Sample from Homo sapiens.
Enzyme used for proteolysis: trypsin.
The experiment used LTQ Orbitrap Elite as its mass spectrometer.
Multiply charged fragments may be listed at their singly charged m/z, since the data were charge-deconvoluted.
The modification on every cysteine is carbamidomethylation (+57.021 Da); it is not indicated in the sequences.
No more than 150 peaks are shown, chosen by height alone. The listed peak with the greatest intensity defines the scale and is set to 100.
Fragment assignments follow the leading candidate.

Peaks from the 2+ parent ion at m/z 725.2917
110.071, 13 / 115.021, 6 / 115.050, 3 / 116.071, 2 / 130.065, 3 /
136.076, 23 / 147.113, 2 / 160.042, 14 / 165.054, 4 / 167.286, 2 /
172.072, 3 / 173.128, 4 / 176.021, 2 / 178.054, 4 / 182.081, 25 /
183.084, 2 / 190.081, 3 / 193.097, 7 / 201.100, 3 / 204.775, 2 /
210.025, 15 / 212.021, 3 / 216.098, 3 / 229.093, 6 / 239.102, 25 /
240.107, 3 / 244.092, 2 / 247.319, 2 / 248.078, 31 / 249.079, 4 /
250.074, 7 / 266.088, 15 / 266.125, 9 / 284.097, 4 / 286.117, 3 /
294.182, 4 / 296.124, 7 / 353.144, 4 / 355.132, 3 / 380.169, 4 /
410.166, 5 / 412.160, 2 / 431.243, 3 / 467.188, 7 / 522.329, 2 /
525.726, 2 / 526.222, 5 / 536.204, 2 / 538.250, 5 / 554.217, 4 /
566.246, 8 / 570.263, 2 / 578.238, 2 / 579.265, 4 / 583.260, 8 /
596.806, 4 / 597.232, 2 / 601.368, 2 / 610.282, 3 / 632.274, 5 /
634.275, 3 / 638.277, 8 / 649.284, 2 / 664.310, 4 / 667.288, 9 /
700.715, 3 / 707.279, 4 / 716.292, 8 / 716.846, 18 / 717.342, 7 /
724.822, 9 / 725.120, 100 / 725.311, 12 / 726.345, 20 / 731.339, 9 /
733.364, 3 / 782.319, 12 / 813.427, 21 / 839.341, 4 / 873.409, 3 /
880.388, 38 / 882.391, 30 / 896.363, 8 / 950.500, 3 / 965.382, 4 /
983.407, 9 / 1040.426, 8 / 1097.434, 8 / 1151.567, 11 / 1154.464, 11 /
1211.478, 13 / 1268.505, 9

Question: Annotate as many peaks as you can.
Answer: 182.081 = y1 +Y, 239.102 = y2 +G, 296.124 = y3 +G, 353.144 = y4 +G, 410.166 = y5 +G, 467.188 = y6 +G, 554.217 = y7 +S, 266.125 = b2 +HQ, 380.169 = b4 +GG, 566.246 = b5 +W, 667.288 = b6 +T, 782.319 = b7 +D, 839.341 = b8 +G, 896.363 = b9 +G, 983.407 = b10 +S, 1040.426 = b11 +G, 1097.434 = b12 +G, 1154.464 = b13 +G, 1211.478 = b14 +G, 1268.505 = b15 +G, 536.204 = y7-H2O, 649.284 = b6-H2O, 965.382 = b10-H2O, 597.232 = b14-H2O²⁺, 538.250 = a5, 716.292 = prec-H2O²⁺, 172.072 = internal GGG, 229.093 = internal GGGG, 110.071 = imm H, 136.076 = imm Y, 183.084 = y1 iso1, 240.107 = y2 iso1

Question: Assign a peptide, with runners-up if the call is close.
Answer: HQGGWTDGGSGGGGGY
Match probability: 99%
Not ruled out: n/a

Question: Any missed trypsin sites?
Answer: No.

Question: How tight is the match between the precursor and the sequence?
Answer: Theoretical m/z = 725.2925, thus error = -1.2 ppm.